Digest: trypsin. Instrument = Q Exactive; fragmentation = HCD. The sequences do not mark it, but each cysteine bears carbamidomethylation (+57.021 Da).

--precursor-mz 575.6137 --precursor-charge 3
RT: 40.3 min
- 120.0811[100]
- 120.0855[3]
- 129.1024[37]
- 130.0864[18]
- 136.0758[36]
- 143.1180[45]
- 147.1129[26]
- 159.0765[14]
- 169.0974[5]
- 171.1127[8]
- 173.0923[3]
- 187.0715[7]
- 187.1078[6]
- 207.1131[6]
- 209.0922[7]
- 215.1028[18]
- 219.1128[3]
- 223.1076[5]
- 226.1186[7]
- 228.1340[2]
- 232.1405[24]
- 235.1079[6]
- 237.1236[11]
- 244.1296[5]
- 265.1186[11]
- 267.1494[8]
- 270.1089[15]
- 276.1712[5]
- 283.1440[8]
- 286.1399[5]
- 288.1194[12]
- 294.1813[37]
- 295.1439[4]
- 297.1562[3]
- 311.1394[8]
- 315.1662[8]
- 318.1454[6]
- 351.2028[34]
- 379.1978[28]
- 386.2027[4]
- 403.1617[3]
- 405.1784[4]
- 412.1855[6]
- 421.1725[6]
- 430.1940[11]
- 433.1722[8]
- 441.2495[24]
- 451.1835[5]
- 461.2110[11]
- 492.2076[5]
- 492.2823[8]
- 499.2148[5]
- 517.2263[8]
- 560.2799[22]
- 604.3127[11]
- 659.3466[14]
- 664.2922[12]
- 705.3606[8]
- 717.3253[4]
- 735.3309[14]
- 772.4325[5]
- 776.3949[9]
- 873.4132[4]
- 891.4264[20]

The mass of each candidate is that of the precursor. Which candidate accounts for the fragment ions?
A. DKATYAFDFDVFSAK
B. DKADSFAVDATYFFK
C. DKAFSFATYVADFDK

The peptide is DKADSFAVDATYFFK (B).

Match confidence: confident, 99%
Marked peaks: 120.0811: immonium F | 143.1180: int AV-CO | 294.1813: y2 | 129.1024: y1-H2O | 136.0758: immonium Y | 147.1129: y1 | 441.2495: y3 | 891.4264: y7 | 130.0864: y1-NH3 | 215.1028: int VD | 270.1089: int DAT-H2O | 159.0765: int AD-CO | 735.3309: b7 | 288.1194: int DAT | 664.2922: b6 | 237.1236: int TY-CO | 430.1940: b4 | 604.3127: y4 | 265.1186: int TY | 776.3949: y6 | 315.1662: b3 | 705.3606: y5 | 267.1494: int FF-CO | 283.1440: int YF-CO | 171.1127: int AV | 311.1394: int YF | 517.2263: b5 | 226.1186: b2-H2O | 187.0715: int AD | 187.1078: int VD-CO | 235.1079: int SF | 412.1855: b4-H2O | 421.1725: int ADSF | 207.1131: int SF-CO | 451.1835: int DATY | 276.1712: y2-H2O | 244.1296: b2 | 499.2148: b5-H2O | 286.1399: int AVD | 295.1439: int FF | 873.4132: y7-H2O | 717.3253: b7-H2O | 173.0923: int AT | 219.1128: int FA | 297.1562: b3-H2O